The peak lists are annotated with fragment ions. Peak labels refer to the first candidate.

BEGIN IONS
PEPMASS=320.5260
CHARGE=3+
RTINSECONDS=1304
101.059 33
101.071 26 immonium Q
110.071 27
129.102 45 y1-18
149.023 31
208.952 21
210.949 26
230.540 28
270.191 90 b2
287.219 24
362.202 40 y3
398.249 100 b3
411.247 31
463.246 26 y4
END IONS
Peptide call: RLQVTSQK [0.98]
Modifications: none; Elemental formula: C40H74N14O13; Error: +0.2 ppm; Intensity explained: 60%; Bond coverage: 4 of 7; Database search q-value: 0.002; Taxon: Vibrio cholerae; Order taken from the database: R1-L2, S6-K8

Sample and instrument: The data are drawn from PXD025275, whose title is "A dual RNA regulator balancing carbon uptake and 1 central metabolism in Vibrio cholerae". Sample species: Vibrio cholerae O1 biovar El Tor str. N16961. Experimental condition: material: cell lysate immunoprecipitate; genotype: wild type with SPA-tagged vcdP over-expression plasmid; treatment: anti-FLAG pull-down; medium: LB; time: mid-log phase. Proteolytic enzyme: trypsin. Mass spectrometer Q Exactive Plus, fragmentation HCD.